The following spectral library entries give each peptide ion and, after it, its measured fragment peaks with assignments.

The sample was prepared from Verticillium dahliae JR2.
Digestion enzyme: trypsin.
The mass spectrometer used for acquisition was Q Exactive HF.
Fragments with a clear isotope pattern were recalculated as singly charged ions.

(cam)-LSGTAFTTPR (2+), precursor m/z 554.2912
84.05	5	?
84.08	8	?
86.10	23	immonium L/I
87.06	4	?
88.04	7	?
98.10	5	?
101.07	4	?
102.06	4	?
110.07	26	?
120.08	12	immonium F
129.10	13	?
136.08	26	?
143.12	100	a1
146.06	4	?
147.11	9	?
159.11	4	?
171.11	6	b1
173.13	5	?
175.12	19	y1
178.13	6	?
183.15	4	?
185.13	5	?
187.14	6	?
212.14	4	?
213.12	15	?
223.16	44	?
230.15	8	a2
233.09	7	?
240.13	4	b2-H2O
246.16	5	?
250.12	43	?
251.15	32	?
258.14	7	b2
260.20	9	?
261.09	5	?
272.17	5	y2
278.11	8	?
295.14	12	?
354.21	7	?
371.24	16	?
407.16	6	?
474.27	6	y4
484.33	5	?
533.23	7	?
571.36	17	?
621.34	12	y5
649.37	12	?
692.37	12	y6
700.40	24	?
793.42	5	y7
811.44	6	?
829.44	40	?
850.44	31	y8
919.46	7	y9-H2O
937.47	35	y9
1002.48	8	?
1084.53	4	?
1261.57	4	?
1279.59	14	?
1323.61	4	?
1367.65	8	?
1393.66	7	?
1411.68	64	?
1524.76	9	?
Confidence: 0.85

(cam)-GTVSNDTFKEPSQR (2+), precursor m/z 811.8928
129.10	4	?
143.08	7	?
170.09	3	?
171.08	12	?
172.07	2	?
173.13	2	?
175.12	8	y1
187.11	2	internal VS
188.10	3	a2
198.09	33	b2-H2O
216.10	17	b2
240.13	3	?
244.17	3	?
252.13	2	?
269.16	2	?
297.16	26	b3-H2O
303.18	2	y2
315.17	3	b3
317.11	2	internal SND
384.19	3	b4-H2O
390.21	2	y3
402.20	3	b4
416.18	2	internal VSND
418.16	2	internal SNDT
470.24	4	y4-NH3
487.26	83	y4
598.29	2	y5-H2O
613.25	2	b6-H2O
616.31	28	y5
631.27	4	b6
645.81	2	y11-H2O++
646.29	2	y11-NH3++
683.32	2	?
697.29	2	?
714.30	4	b7-H2O
732.31	3	b7
744.40	15	y6
794.38	3	?
794.87	2	?
801.42	3	?
803.88	3	?
822.36	2	?
891.47	14	y7
948.49	2	?
992.52	20	y8
1049.53	3	?
1089.51	4	?
1107.55	9	y9
1108.53	5	a10
1118.51	6	b10-H2O
1136.52	12	b10
1164.56	2	?
1204.56	2	y10-NH3
1221.59	17	y10
1291.59	9	y11-NH3
1308.62	57	y11
1365.64	3	?
1390.65	2	?
1407.69	30	y12
1508.73	7	y13
1515.71	2	?
1577.75	4	?
1604.76	18	?
1622.78	100	precursor
Confidence: 0.85

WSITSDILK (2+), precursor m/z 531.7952
84.08	6	immonium K-NH3
86.10	35	immonium L/I
113.97	2	?
120.08	25	?
128.72	2	?
129.10	9	y1-H2O
130.07	31	?
130.09	7	y1-NH3
132.08	18	?
147.11	14	y1
156.08	6	?
159.09	100	immonium W
166.11	3	?
170.06	29	?
173.13	2	internal SI-CO
175.12	4	?
186.12	6	?
187.09	2	?
197.13	8	internal IT-H2O
198.13	2	?
201.10	3	?
201.12	4	internal SI
215.14	12	internal IT
228.11	9	?
229.10	8	?
243.13	2	?
246.12	8	a2
256.11	9	b2-H2O
257.09	22	?
260.20	14	y2
274.12	14	b2
277.12	3	?
286.10	2	internal TSD-H2O
304.11	10	internal TSD
314.18	2	?
316.15	2	internal SDI
331.22	3	?
342.18	13	?
358.21	3	?
358.72	6	?
369.19	2	b3-H2O
370.18	2	?
373.28	10	y3
389.20	4	internal SITS
417.20	16	internal ITSD
429.23	2	?
480.75	3	?
486.22	4	?
488.31	2	y4
504.23	6	?
509.28	3	?
537.29	3	?
571.31	2	?
575.34	11	y5
599.30	2	?
601.81	3	?
617.32	2	?
673.28	3	?
675.35	7	?
676.39	42	y6
699.41	2	?
789.47	34	y7
876.50	37	y8
1045.55	5	?
Confidence: 0.99

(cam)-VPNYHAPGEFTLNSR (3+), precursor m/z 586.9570
129.10	78	a1
130.07	4	?
130.09	2	?
136.08	7	immonium Y
141.10	2	?
147.11	3	?
155.08	3	internal PG
169.13	11	?
175.12	9	y1
181.11	2	internal HA-CO
195.09	2	?
197.13	4	?
201.12	2	?
209.10	7	internal HA
212.10	12	internal PN
223.12	2	?
254.15	2	b2
262.15	2	y2
273.13	4	internal YH-CO
276.17	4	?
284.12	6	internal PGE
301.13	6	internal YH
334.66	6	b5++
335.17	2	?
359.17	2	y3-NH3
368.19	2	b3
372.17	6	internal YHA
375.17	12	internal PNY
376.20	8	y3
415.17	2	internal NYH
439.69	4	?
443.17	5	?
483.27	2	?
484.23	9	?
489.28	13	y4
512.22	14	internal PNYH
514.20	6	?
524.23	2	?
531.26	4	b4
555.27	10	?
566.24	2	?
583.26	24	internal PNYHA
590.33	22	y5
595.26	4	?
614.81	5	y11++
640.32	4	a5
668.32	8	b5
687.36	25	?
737.39	21	y6
739.35	5	b6
758.43	17	?
776.38	15	?
786.43	13	?
866.41	5	?
875.44	5	?
878.39	2	?
923.46	16	y8
972.50	18	?
1002.50	2	y9-H2O
1020.51	100	y9
1091.55	23	y10
1228.60	7	y11
1563.73	2	?
1602.77	24	y14
Confidence: 0.85

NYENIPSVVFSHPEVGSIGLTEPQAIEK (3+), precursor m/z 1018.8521
226.08	2	internal EN-H2O
226.12	2	internal PQ
233.09	3	?
244.09	4	internal EN
250.12	25	a2
258.14	2	y2-H2O
261.09	5	b2-NH3
276.16	2	y2
278.11	21	b2
284.16	3	internal PSV
297.16	5	internal PQA
357.18	2	internal ENI
383.23	3	?
389.24	3	y3
390.13	3	b3-NH3
407.16	19	b3
410.24	3	internal PQAI
417.14	3	?
460.28	4	y4
475.22	2	?
476.17	3	?
504.17	5	b4-NH3
521.20	19	b4
539.28	3	internal PQAIE
572.23	2	?
589.26	5	?
606.29	6	a5
617.25	7	?
634.28	18	b5
685.39	24	y6
726.39	5	?
736.38	7	?
754.39	12	?
796.41	2	?
814.43	3	y7
915.48	6	y8
1028.56	2	y9
1079.55	5	?
1085.58	10	y10
1198.66	2	y11
1212.62	8	?
1336.68	4	?
1342.72	8	y13
1389.23	3	y26++
1393.71	3	?
1441.79	3	y14
1506.79	4	?
1667.88	36	y16
1736.89	14	?
1738.88	3	?
1804.94	7	y17
1891.98	4	y18
1961.99	2	?
2033.03	5	?
2039.05	7	y19
2138.11	7	y20
2237.18	2	y21
2324.20	4	y22
2403.26	8	y23-H2O
2421.26	100	y23
2534.35	6	y24
2648.39	10	y25
2760.39	2	y26-NH3
2778.42	7	?
Confidence: 0.99